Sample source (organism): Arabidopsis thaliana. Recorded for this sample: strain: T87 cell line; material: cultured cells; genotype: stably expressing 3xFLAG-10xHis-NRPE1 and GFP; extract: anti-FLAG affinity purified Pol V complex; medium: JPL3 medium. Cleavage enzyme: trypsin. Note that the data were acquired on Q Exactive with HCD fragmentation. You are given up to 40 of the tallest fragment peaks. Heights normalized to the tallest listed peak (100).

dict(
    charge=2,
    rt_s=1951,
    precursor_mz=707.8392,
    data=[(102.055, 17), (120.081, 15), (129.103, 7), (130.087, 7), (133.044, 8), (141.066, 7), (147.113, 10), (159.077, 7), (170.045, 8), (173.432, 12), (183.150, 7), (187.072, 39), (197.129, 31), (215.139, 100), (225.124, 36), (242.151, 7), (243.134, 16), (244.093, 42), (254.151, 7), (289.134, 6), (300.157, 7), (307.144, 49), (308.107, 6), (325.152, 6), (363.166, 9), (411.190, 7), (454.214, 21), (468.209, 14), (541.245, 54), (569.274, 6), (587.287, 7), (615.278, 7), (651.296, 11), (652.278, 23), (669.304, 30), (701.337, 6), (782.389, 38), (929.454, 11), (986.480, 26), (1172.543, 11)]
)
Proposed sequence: ELGEGFLQSFC[+57.0215]K, 99%
PTMs: carbamidomethylation on C11
Chemical formula: C63H95N15O20S
Calculated mass: 1413.6599 Da
Mass error: +2.8 ppm
Intensity explained: 87%
Peptide ends: one end was not made by the enzyme
Stretches of unproven order: E1-L2
Marked peaks:
147.11	y(1)
307.14	y(2)
454.21	y(3)
541.25	y(4)
669.30	y(5)
782.39	y(6)
929.45	y(7)
986.48	y(8)
1172.54	y(10)
243.13	b(2)
300.16	b(3)
129.10	y(1)-H2O
130.09	y(1)-NH3
289.13	y(2)-H2O
651.30	y(5)-H2O
652.28	y(5)-NH3
225.12	b(2)-H2O
411.19	b(4)-H2O
468.21	b(5)-H2O
615.28	b(6)-H2O
102.06	a(1)
215.14	a(2)
159.08	internal GE-CO
187.07	internal GE
242.15	internal LQ
244.09	internal GEG
308.11	internal FC[+57.0215]
363.17	internal QSF
120.08	Imm-F
133.04	Imm-C(cam)